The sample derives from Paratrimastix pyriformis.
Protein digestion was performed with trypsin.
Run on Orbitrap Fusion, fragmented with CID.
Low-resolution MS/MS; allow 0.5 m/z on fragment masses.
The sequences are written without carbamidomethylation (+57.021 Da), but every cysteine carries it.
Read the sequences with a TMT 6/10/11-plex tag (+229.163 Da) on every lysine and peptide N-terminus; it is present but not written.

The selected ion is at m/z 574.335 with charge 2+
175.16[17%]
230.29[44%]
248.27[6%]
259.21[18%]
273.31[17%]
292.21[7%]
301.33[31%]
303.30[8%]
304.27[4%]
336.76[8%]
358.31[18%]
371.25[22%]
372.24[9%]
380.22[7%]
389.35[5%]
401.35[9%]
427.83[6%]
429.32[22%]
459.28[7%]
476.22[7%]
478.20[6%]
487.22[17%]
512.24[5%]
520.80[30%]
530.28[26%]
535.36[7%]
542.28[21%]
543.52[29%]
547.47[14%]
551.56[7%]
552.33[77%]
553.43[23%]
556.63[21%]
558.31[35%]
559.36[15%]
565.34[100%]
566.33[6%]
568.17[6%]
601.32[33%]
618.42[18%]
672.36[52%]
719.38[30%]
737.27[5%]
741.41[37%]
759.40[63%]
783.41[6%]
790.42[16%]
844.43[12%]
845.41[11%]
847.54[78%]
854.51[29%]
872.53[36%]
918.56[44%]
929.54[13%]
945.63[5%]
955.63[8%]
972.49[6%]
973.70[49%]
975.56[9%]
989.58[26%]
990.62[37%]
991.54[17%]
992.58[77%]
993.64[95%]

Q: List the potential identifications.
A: AGATAASLTR
Assignment confidence: 0.99

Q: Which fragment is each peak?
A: 175.16 y1, 259.21 y2-NH3, 273.31 a1, 301.33 b1, 358.31 b2, 371.25 y3-H2O, 389.35 y3, 401.35 a3, 429.32 b3, 459.28 y4-NH3, 476.22 y4, 512.24 b4-H2O, 530.28 b4, 547.47 y5, 565.34 p-H2O^2+, 601.32 b5, 618.42 y6, 672.36 b6, 719.38 y7, 741.41 b7-H2O, 759.40 b7, 790.42 y8, 847.54 y9, 854.51 b8-H2O, 872.53 b8, 945.63 a9, 955.63 b9-H2O, 973.70 b9